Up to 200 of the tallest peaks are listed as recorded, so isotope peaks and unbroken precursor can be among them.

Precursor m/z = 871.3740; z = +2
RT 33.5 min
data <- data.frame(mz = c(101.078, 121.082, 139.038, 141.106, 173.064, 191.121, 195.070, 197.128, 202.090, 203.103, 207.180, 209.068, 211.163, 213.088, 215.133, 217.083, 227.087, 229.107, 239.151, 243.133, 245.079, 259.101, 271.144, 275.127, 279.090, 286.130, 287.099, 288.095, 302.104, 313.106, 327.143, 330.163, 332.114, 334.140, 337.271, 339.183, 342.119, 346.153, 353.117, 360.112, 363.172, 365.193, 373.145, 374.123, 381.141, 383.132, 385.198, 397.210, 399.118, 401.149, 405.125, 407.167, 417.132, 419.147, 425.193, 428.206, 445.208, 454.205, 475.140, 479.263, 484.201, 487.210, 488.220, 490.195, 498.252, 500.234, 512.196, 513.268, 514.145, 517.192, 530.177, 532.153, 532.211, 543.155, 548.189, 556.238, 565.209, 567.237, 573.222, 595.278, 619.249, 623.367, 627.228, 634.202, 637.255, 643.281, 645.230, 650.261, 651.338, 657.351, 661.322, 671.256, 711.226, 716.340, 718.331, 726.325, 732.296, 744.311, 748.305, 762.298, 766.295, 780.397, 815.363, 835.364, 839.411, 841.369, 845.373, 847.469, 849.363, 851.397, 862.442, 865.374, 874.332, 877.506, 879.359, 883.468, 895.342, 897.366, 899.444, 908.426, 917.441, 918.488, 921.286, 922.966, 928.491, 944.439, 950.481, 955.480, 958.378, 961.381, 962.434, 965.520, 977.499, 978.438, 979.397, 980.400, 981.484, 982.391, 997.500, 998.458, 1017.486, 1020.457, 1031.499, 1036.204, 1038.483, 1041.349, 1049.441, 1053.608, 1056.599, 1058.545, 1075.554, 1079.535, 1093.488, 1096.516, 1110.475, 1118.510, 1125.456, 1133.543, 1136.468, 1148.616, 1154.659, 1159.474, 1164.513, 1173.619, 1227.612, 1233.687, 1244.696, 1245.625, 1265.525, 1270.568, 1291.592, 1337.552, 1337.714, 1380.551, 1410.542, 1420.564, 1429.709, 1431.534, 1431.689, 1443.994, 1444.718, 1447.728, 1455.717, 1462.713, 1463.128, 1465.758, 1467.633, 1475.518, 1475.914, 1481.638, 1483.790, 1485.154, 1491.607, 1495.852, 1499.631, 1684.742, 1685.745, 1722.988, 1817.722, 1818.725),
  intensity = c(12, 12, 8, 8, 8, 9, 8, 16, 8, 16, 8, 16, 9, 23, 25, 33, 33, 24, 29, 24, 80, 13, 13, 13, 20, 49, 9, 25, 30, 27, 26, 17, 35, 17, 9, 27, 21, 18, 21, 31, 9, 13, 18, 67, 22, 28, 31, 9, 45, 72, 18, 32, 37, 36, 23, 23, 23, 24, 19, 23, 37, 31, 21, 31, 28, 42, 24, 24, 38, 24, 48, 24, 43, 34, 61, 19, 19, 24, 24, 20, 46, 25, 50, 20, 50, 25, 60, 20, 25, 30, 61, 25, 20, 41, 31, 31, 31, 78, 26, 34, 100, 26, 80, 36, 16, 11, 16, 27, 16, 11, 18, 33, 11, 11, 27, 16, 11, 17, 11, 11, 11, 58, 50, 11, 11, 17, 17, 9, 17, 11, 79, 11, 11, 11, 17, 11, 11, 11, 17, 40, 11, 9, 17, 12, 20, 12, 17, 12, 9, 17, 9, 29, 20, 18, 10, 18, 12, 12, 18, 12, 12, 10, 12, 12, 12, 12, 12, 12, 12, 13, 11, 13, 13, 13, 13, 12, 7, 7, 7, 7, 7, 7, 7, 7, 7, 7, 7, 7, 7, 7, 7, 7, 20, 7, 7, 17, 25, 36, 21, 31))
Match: DEDGDLVAFSSDEELT
Posterior probability: 99%
Calculated mass: 1740.7214 Da
Precursor mass error: +6.9 ppm
Backbone bonds with an ion: 11 of 15
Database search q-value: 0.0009
Protein: Sequestosome-1 (SQSTM1, Q13501)
Location: 69-84
Marked peaks:
y2-18 215.133
a2 217.083
b2 245.079
int(EDG) 302.104
a3 332.114
b3 360.112
int(DEE) 374.123
b4-18 399.118
b4 417.132
int(SSDE) 419.147
int(DEEL) 487.210
int(DEEL) 13C 488.220
b5-18 514.145
b5 532.153
b6-18 627.228
b6 645.230
b7-18 726.325
b7 744.311
y7-18 762.298
b8 815.363
b9-18 944.439
b9 962.434
y9 998.458
b10 1049.441
y10-18 1079.535
b11-18 1118.510
b11 1136.468
b13 1380.551
b14-18 1491.607

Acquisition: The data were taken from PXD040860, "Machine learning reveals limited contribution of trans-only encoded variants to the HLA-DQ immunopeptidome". The biological material was derived from Homo sapiens. Sample conditions: run type: fraction series; strain: IHW09063; material: HLA-homozygous B lymphoblastoid cells; medium: RPMI with 15% fetal bovine serum and sodium pyruvate; extract: HLA-DQ-bound peptides (SPVL3 antibody affinity eluate); fraction: RP-HPLC fraction 23. Data were acquired on peptides that had not been treated with a protease. The experiment used TripleTOF 5600 as its mass spectrometer.